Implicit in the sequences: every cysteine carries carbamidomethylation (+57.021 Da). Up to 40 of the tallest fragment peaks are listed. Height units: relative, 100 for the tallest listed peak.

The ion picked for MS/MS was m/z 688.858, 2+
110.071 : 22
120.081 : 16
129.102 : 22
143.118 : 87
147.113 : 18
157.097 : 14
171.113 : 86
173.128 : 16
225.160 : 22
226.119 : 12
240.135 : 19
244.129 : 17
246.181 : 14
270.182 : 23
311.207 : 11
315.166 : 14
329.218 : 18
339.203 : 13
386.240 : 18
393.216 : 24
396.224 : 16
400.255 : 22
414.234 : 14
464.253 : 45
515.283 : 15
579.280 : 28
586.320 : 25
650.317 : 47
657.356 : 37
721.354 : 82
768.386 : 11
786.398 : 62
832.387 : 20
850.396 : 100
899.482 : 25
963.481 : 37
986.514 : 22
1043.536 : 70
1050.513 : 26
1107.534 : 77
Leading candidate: GLVGSIEAADAM[Oxidation]VK
P(correct): 0.99
Mods: oxidation on M12
Theoretical neutral mass: 1375.7017 Da
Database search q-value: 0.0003
Stretches of unproven order: G1-L2
Interpreted peaks: 147.11 [y1] | 246.18 [y2] | 393.22 [y3] | 464.25 [y4] | 579.28 [y5] | 650.32 [y6] | 721.35 [y7] | 850.40 [y8] | 963.48 [y9] | 1050.51 [y10] | 1107.53 [y11] | 171.11 [b2] | 270.18 [b3] | 414.23 [b5] | 129.10 [y1-H2O] | 329.22 [y3-CH4SO] | 400.26 [y4-CH4SO] | 515.28 [y5-CH4SO] | 586.32 [y6-CH4SO] | 657.36 [y7-CH4SO] | 786.40 [y8-CH4SO] | 832.39 [y8-H2O] | 899.48 [y9-CH4SO] | 986.51 [y10-CH4SO] | 1043.54 [y11-CH4SO] | 396.22 [b5-H2O] | 143.12 [a2] | 386.24 [a5] | 157.10 [int(VG)] | 226.12 [int(VGS-H2O)] | 244.13 [int(VGS)]

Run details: Proteins were subjected to digestion with trypsin. Spectra were acquired by HCD fragmentation; the instrument was Orbitrap Exploris 480.